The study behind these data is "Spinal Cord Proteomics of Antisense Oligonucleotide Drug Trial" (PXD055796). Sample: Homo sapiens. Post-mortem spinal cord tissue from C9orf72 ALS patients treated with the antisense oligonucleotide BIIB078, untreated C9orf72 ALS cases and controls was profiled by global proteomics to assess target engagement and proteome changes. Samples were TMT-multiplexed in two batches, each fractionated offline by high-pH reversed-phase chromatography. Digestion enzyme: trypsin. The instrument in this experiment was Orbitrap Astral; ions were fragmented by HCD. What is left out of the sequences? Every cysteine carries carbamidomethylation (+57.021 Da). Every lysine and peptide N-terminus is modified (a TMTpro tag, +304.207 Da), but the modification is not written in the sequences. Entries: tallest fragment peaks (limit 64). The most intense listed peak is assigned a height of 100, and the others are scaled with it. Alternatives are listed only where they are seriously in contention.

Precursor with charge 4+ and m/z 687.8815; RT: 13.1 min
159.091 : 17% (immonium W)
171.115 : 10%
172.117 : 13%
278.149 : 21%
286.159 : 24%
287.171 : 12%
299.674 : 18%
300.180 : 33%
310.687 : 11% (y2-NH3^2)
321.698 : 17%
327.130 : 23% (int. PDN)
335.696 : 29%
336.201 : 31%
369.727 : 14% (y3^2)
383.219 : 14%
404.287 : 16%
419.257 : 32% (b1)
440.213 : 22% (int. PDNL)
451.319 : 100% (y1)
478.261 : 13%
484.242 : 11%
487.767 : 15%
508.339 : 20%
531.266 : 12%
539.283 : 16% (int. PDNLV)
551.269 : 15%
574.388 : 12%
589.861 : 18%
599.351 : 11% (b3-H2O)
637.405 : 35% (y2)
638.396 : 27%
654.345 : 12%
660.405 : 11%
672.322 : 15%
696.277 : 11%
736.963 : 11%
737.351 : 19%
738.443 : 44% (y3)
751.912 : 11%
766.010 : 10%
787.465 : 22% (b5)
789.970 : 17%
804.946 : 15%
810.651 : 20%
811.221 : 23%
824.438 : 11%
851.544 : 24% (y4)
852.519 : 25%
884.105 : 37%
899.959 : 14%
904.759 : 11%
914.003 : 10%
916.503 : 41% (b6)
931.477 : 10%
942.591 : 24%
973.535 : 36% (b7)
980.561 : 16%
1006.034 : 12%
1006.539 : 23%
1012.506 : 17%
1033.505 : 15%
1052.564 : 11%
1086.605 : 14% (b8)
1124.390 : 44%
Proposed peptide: NPTAVEGLGSEPDNLVITWK
How sure: probable
Modified residues: only the fixed ones; Chemical formula: C111[13C]14H200N26[15N]4O38; Calculated mass: 2747.4991 Da; Intensity explained: 36%; Source protein: Neuronal cell adhesion molecule (NRCAM, Q92823); Protein positions: 749-768; Neutral mass: 2747.497 Da